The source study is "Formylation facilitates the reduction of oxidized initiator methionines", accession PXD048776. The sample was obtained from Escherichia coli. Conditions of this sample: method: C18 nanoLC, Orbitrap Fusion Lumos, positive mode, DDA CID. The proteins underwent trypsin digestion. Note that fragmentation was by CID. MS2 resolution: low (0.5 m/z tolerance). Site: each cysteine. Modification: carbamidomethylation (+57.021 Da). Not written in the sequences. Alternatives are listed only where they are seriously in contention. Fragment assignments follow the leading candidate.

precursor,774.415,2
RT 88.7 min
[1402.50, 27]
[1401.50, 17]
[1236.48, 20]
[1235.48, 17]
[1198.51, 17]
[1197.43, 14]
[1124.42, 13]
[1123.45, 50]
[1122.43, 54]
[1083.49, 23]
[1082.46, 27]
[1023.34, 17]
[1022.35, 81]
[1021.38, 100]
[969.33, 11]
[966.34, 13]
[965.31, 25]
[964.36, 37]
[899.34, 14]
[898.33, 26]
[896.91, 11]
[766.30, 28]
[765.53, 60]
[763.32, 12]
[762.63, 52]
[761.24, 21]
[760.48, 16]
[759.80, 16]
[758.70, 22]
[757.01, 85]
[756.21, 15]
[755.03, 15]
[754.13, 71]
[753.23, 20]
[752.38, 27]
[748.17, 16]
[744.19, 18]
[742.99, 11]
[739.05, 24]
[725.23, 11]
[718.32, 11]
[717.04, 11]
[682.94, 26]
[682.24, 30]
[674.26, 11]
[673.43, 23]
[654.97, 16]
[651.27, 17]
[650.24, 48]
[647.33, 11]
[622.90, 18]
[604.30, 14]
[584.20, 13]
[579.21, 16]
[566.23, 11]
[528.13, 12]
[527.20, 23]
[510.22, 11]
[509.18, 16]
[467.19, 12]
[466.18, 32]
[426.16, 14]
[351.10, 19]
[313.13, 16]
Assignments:
ion	m/z
y(3) +GFK	351.10
y(4) +D	466.18
y(5) +I	579.21
y(6) +A	650.24
y(8) +WQ	964.36
y(9) +G	1021.38
y(10) +T	1122.43
y(11) +L	1235.48
y(12)++ +Q	682.24
b(3) +LAQ	313.13
b(4) +L	426.16
b(5) +T	527.20
b(6) +G	584.20
b(8) +WQ	898.33
b(9) +A	969.33
b(10) +I	1082.46
b(11) +D	1197.43
b(13) +GF	1401.50
y(7)-NH3	761.24
b(5)-H2O	509.18
b(6)-H2O	566.23
b(7)-H2O	752.38
b(12)-H2O	1236.48
precursor-H2O++	765.53
y(4) iso1	467.19
y(6) iso1	651.27
b(8) iso1	899.34
y(8) iso1	965.31
y(9) iso1	1022.35
b(10) iso1	1083.49
ID: LAQLTGWQAIDGFK
Confidence: 99%
Other candidates: none close
PTMs: none
Monoisotopic mass: 1546.8144 Da
Matched intensity: 53%
Protein's organism: Escherichia coli